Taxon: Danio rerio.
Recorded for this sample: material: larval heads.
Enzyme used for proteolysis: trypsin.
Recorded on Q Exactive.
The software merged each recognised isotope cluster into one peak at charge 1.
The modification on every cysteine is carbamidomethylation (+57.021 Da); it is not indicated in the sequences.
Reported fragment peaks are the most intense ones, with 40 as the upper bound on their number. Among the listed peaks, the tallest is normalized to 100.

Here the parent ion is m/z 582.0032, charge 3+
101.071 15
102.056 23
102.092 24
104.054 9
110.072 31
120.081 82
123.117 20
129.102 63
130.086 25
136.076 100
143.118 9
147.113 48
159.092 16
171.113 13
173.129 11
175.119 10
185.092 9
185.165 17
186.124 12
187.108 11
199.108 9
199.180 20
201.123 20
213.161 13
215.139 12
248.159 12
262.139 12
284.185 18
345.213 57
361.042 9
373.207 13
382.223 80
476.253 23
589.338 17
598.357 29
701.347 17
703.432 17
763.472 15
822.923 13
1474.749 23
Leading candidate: KLENILTTELLMPTK
Confidence: 90%
Calculated mass: 1742.9852 Da
Matched intensity: 31%
Cleavages seen: 6 of 14
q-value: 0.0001
Protein: Fibroblast activation protein, alpha (fap, B0R1C4)
Location: 484-498
Protein's organism: Danio rerio
Order not fixed by the main ion series: K1-I5, L6-L10
Peaks accounted for: 129.102 [y(1)-H2O]; 345.213 [y(3)]; 147.113 [y(1)]; 598.357 [b(5)]; 130.086 [y(1)-NH3]; 476.253 [y(4)]; 102.056 [E immonium]; 589.338 [y(5)]; 248.159 [y(2)]; 104.054 [M immonium]